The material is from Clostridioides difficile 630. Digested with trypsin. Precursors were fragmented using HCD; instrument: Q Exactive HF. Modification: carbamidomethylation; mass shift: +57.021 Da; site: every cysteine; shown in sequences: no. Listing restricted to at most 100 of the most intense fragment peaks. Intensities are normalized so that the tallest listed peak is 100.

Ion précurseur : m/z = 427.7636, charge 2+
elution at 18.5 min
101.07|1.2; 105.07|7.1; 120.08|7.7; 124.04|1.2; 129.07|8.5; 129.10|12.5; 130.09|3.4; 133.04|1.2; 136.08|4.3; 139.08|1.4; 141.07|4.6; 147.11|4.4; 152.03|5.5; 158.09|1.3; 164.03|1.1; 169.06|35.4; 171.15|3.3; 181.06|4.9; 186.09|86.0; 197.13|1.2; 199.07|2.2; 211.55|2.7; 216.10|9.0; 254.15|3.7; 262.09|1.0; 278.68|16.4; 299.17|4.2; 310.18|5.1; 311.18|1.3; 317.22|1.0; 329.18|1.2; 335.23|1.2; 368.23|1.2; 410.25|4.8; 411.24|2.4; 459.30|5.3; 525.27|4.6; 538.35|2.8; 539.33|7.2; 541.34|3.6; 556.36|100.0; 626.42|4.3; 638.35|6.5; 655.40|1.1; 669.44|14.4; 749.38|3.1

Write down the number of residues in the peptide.
It has 8 residues.

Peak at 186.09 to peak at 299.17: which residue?
The spacing comes out at 113.08. That corresponds to leucine or isoleucine (L/I), residue mass 113.08.

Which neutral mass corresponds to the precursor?
That works out to 853.513 Da: (m/z − 1.00728) × 2.

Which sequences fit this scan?
GQIPGVRK (firm)

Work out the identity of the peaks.
101.07 immonium Q, 129.10 y1-H2O, 130.09 y1-NH3, 147.11 y1, 158.09 a2, 169.06 b2-NH3, 186.09 b2, 254.15 int. PGV, 278.68 y5^2, 299.17 b3, 335.23 y6^2, 410.25 int. PGVR, 459.30 y4, 539.33 y5-NH3, 556.36 y5, 669.44 y6

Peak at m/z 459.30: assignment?
The ion at m/z 459.30 is y4, corresponding to the last 4 residues (GVRK), charge 1+.